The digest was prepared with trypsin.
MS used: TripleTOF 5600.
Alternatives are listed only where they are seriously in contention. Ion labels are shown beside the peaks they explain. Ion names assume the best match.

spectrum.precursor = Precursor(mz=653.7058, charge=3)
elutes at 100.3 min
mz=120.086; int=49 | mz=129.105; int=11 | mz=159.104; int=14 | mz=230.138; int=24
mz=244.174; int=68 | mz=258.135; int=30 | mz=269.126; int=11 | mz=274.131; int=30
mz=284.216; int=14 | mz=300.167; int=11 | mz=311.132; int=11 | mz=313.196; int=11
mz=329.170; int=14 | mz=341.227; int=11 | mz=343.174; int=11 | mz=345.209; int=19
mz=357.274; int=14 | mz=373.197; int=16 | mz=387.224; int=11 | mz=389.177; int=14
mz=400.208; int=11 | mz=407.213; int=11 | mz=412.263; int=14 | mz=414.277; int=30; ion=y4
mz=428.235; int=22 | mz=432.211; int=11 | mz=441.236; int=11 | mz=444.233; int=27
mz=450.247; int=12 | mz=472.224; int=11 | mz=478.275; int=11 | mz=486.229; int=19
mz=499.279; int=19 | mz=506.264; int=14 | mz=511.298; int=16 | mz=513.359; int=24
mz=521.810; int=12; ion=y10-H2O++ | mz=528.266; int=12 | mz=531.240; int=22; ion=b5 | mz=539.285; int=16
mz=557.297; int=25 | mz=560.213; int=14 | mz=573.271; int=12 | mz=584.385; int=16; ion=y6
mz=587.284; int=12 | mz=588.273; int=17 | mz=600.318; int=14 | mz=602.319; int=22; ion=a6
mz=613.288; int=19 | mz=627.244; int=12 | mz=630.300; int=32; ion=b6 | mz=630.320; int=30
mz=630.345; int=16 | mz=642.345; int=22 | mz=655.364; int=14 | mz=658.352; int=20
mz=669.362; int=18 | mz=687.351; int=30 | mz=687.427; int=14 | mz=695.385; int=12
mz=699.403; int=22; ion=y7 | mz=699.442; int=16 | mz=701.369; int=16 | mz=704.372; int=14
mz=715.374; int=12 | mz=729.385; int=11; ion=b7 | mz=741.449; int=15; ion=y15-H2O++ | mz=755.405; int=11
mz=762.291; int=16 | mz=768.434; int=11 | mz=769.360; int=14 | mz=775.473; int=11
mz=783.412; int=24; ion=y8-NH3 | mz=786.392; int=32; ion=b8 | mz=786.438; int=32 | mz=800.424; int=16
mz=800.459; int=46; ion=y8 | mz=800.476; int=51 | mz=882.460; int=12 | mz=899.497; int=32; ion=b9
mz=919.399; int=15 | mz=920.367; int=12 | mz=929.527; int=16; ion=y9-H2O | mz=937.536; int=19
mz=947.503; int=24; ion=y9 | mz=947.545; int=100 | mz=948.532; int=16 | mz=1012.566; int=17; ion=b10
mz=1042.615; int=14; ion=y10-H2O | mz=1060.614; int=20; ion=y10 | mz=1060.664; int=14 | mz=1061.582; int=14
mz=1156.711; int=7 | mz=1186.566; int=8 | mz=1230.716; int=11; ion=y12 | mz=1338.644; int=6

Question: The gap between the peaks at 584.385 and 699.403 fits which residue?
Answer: gap=115.018; residue=aspartate (D); residue mass=115.027

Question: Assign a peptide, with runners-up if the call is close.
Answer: WAMAAVVGILFTDAVGLPK
Est. probability: 99%

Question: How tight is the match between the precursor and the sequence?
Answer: Calculation gives m/z 653.6973, hence an error of +13.1 ppm.

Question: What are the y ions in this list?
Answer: y4, y6, y7, y8, y9, y10 and y12.

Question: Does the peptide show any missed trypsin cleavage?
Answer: No site was missed.